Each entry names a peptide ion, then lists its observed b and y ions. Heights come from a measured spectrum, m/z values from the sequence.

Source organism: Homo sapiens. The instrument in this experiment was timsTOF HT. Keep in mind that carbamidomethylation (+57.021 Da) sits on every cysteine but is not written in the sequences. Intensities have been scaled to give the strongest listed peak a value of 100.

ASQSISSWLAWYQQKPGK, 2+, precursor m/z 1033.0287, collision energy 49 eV
287.135 8 b3
301.187 56 y3
374.167 24 b4
429.282 33 y4
487.251 17 b5
557.341 42 y5
574.283 14 b6
661.315 20 b7
685.399 12 y6
847.394 16 b8
848.462 40 y7
960.479 13 b9
1031.516 11 b10
1034.542 100 y8
1105.579 16 y9
1217.595 10 b11
1218.663 22 y10
1380.658 17 b12
1404.742 17 y11
1491.774 13 y12
1508.717 12 b13
1578.806 9 y13
1636.775 9 b14

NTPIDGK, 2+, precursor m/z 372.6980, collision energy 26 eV
319.161 44 y3
432.245 35 y4
529.298 100 y5
598.283 19 b6
630.346 14 y6

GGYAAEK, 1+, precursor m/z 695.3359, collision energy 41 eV
278.114 51 b3
347.193 39 y3
349.151 100 b4
418.230 39 y4
549.230 61 b6
581.293 32 y5

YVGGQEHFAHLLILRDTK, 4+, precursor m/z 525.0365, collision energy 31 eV
248.160 40 y2
554.846 29 y9^2+
590.364 66 y10^2+
632.373 100 y5
663.898 30 y11^2+
732.428 49 y12^2+
745.457 37 y6
858.541 46 y7
889.489 62 y15^2+
918.000 87 y16^2+
971.625 72 y8
989.448 30 b9
1108.684 77 y9
1179.721 26 y10

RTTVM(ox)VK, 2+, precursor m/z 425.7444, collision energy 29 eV
359.204 61 b3
393.217 37 y3
458.272 100 b4
605.308 30 b5
704.376 38 b6

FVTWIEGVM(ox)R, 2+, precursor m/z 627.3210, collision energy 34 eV
247.144 26 b2
322.154 16 y2
348.192 44 b3
421.223 19 y3
478.244 20 y4
534.271 15 b4
607.287 100 y5
720.371 12 y6
776.398 13 b6
906.450 22 y7
1007.498 49 y8
1106.566 13 y9

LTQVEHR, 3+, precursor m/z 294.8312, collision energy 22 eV
312.178 100 y2
343.198 32 b3
441.220 81 y3
540.289 100 y4
668.347 20 y5

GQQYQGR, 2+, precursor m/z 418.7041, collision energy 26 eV
232.140 47 y2
314.146 100 b3
360.199 58 y3
523.262 88 y4
651.321 59 y5

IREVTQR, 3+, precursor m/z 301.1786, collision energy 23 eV
303.178 100 y2
394.722 71 y6^2+
399.235 49 b3
404.225 46 y3
498.303 68 b4
503.294 76 y4
632.336 66 y5

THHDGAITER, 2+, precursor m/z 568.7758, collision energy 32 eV
239.114 84 b2
376.173 90 b3
491.200 48 b4
646.352 43 y6
761.379 100 y7
898.438 75 y8